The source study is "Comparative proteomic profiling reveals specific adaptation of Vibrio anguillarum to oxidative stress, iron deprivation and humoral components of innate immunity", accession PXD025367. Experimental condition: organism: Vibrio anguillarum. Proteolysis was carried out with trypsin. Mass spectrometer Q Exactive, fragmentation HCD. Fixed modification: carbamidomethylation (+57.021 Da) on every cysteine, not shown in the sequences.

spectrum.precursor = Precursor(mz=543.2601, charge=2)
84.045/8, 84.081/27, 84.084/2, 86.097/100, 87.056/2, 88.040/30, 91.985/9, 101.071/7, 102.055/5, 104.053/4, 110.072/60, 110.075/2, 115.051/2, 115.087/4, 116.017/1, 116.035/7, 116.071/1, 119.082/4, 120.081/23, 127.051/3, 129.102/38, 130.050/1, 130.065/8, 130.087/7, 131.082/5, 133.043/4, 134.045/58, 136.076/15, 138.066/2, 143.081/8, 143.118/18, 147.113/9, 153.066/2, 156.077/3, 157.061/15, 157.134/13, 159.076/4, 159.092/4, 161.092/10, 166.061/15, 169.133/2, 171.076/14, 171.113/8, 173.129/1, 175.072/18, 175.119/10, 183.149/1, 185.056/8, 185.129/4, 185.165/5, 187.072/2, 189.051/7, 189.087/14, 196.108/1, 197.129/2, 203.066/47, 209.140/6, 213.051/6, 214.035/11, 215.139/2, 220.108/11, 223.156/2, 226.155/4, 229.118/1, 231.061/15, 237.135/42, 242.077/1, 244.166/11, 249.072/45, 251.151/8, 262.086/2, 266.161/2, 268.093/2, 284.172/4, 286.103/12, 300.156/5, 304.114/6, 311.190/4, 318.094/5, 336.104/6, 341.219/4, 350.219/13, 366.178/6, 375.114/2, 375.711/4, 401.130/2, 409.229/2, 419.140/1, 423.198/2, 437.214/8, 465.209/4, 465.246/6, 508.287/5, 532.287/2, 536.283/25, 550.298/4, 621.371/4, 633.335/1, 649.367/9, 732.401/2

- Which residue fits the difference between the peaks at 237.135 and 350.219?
  With a residue mass of 113.084, leucine or isoleucine (L/I) matches the gap of 113.084.

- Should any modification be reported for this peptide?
  No, there is none to report.

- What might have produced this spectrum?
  {"VHLDAITSDD": "99%"}

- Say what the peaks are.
  immonium L/I	86.097
immonium D	88.040
immonium H	110.072
y1-H2O	116.035
y1	134.045
int AI-CO	157.134
int DA-CO	159.076
int TS-CO	161.092
int TS-H2O	171.076
int SD-CO	175.072
int SD-H2O	185.056
int AI	185.129
int DA	187.072
int TS	189.087
int IT-H2O	197.129
int SD	203.066
a2	209.140
int IT	215.139
int HL-CO	223.156
int LD	229.118
y2-H2O	231.061
b2	237.135
y2	249.072
int HL	251.151
int TSD-H2O	286.103
int LDA	300.156
int TSD	304.114
y3-H2O	318.094
y3	336.104
b3	350.219
int HLD	366.178
b7²⁺	375.711
y4-H2O	419.140
int HLDA	437.214
b4	465.246
a5	508.287
b5	536.283
a6	621.371
b6	649.367
b7-H2O	732.401

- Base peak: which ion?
  m/z 86.097 is labelled immonium L/I, which refers to the immonium ion of leucine or isoleucine.

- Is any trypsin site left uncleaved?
  No missed cleavages.

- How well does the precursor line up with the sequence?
  With a calculated m/z of 543.2591, the error comes to +1.8 ppm.

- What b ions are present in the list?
  b2, b3, b4, b5, b6 and b7.